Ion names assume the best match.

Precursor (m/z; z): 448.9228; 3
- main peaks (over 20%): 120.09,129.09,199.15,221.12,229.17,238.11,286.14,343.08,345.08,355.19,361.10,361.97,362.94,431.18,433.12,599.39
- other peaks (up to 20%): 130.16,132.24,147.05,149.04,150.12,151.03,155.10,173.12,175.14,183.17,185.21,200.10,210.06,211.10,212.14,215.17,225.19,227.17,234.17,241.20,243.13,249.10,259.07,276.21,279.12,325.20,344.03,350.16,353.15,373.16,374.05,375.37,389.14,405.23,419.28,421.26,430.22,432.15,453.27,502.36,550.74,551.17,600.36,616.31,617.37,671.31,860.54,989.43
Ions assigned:
147.05 → y1
502.36 → y4
860.54 → y7
431.18 → y7++
989.43 → y8
616.31 → y10++
227.17 → b2
129.09 → y1-H2O
199.15 → a2
374.05 → y6++ or b6++
599.39 → y5 or b5
120.09 → F immonium
Candidate sequences:
1) IIEENFPNIKK - 50%
2) IIEENFPNLKK - 50%
Precursor neutral mass: 1343.747 Da

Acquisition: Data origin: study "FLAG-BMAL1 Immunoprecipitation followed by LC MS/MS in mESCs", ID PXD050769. The sample was sourced from Mus musculus. The study maps the nuclear interactome of the circadian transcription factor BMAL1 in mouse embryonic stem cells. Anti-FLAG immunoprecipitations from nuclear extracts of FLAG-BMAL1 expressing cells are compared with control immunoprecipitations from parental JM8 cells, in duplicate. Digestion of the proteins employed trypsin. Setup: LTQ Orbitrap, HCD. Fragment tolerance: 0.5 m/z.